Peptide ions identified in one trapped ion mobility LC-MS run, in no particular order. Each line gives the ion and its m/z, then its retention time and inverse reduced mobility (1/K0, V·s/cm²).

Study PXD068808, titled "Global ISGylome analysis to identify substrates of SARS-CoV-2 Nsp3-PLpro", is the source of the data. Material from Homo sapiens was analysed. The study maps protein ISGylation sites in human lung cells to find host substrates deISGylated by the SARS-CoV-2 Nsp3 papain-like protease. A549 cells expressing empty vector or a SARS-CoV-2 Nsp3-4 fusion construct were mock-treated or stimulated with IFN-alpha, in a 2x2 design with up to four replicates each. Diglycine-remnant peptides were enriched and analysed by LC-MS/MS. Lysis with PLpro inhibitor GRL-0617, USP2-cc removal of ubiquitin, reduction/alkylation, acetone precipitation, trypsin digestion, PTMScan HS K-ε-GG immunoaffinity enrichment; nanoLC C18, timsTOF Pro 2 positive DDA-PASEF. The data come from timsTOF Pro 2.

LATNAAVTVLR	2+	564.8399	31.5	0.837
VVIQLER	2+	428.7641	29.0	0.771
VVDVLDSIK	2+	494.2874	36.6	0.825
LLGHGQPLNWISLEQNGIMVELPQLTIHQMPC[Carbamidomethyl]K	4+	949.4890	50.6	1.062
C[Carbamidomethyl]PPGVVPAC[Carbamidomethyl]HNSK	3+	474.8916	19.1	0.771
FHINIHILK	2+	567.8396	34.5	0.879
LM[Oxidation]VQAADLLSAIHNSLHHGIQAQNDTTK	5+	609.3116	42.5	0.847
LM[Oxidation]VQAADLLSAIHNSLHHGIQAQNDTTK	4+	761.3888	42.5	0.928
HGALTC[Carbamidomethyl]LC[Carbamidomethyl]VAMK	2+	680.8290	31.1	0.923
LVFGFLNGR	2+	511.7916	43.2	0.822
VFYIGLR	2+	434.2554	38.1	0.767
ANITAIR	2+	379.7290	23.2	0.717
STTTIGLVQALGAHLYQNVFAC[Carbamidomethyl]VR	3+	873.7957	55.1	1.076
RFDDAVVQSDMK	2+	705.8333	26.6	0.933
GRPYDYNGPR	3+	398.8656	20.7	0.708